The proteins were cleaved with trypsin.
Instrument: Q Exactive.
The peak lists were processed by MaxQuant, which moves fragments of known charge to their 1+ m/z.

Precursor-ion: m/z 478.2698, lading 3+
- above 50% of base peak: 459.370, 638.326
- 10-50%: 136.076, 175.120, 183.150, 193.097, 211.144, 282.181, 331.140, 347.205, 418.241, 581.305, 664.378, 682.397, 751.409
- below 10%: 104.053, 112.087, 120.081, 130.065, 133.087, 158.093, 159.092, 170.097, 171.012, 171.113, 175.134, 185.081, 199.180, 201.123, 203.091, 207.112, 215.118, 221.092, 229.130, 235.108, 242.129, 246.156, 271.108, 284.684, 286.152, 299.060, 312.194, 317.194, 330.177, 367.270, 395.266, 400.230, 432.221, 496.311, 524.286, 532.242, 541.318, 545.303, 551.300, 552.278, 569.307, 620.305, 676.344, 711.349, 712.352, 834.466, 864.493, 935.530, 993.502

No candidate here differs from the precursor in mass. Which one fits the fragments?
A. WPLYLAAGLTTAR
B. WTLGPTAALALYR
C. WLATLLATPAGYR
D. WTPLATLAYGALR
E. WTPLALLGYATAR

Option E: WTPLALLGYATAR. Series b and y, matched ions: 3 for A, 1 for B, 1 for C, 4 for D and 11 for E.

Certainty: 0.99
Peaks accounted for:
mz,ion
638.326,y_6
418.241,y_4
136.076,immonium Y
282.181,int PLA
581.305,y_5
751.409,y_7
347.205,y_3
193.097,int GY-CO
175.120,y_1
211.144,int PL
682.397,b_6
664.378,b_6-H2O
183.150,int PL-CO
395.266,int PLAL
569.307,b_5
935.530,y_9
159.092,immonium W
221.092,int GY
246.156,y_2
400.230,y_4-H2O
551.300,b_5-H2O
158.093,y_1-NH3
229.130,y_2-NH3
864.493,y_8
112.087,immonium R-NH3
330.177,y_3-NH3
312.194,int TPL
171.113,int LG
207.112,int YA-CO
235.108,int YA